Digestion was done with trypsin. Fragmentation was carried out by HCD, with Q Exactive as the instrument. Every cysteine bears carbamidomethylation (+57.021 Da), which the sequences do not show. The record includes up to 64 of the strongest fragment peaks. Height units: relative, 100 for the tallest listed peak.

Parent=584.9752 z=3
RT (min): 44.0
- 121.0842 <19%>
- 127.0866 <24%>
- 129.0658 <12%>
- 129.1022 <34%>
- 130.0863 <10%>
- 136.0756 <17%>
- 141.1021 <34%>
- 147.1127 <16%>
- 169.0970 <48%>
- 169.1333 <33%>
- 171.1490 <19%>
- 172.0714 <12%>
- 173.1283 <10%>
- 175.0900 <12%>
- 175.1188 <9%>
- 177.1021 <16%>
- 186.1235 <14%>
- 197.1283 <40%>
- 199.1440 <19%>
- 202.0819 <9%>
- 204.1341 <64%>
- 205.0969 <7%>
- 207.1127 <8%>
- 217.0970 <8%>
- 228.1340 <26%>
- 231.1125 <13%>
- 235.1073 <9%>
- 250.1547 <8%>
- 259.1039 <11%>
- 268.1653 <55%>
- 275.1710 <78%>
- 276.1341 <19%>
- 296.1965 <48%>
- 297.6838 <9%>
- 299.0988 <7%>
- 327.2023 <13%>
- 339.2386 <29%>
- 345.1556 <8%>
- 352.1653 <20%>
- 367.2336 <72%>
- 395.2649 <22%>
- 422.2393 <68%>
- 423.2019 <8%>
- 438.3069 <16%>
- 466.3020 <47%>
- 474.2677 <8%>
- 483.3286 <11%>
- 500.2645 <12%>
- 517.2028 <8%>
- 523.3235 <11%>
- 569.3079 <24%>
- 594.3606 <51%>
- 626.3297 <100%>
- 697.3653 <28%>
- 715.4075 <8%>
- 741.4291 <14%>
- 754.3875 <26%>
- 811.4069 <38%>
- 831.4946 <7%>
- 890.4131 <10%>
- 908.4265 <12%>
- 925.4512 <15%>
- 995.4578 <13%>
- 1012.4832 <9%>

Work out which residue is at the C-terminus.
Residue: lysine (K).

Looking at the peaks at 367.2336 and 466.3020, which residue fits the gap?
The spacing comes out at 99.0684. That corresponds to valine (V), residue mass 99.0684.

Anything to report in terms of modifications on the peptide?
The answer is no.

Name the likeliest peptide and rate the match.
{"APVVVQFSNGGAGFFAGK": 0.99}

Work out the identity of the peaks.
internal-GA	129.0658
y1-H2O	129.1022
y1-NH3	130.0863
a2	141.1021
y1	147.1127
b2	169.0970
internal-PV-CO	169.1333
internal-VV-CO	171.1490
internal-NG	172.0714
internal-GF-CO	177.1021
y2-H2O	186.1235
internal-PV	197.1283
internal-VV	199.1440
internal-SN	202.0819
y2	204.1341
internal-GF	205.0969
internal-FS-CO	207.1127
internal-FS-H2O	217.0970
internal-VQ	228.1340
internal-FS	235.1073
b3-H2O	250.1547
internal-SNG	259.1039
b3	268.1653
y3	275.1710
internal-QF	276.1341
internal-PVV	296.1965
internal-VVQ	327.2023
a4	339.2386
internal-GFF	352.1653
b4	367.2336
internal-PVVV	395.2649
y4	422.2393
internal-AGFF	423.2019
a5	438.3069
b5	466.3020
internal-VVQF	474.2677
internal-PVVVQ	523.3235
y5	569.3079
b6	594.3606
y6	626.3297
y7	697.3653
b7	741.4291
y8	754.3875
y9	811.4069
y10-NH3	908.4265
y10	925.4512
y11-NH3	995.4578
y11	1012.4832

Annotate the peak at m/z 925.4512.
What appears at m/z 925.4512 is y10, namely the last 10 residues (NGGAGFFAGK), charge 1+.

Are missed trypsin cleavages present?
None were missed.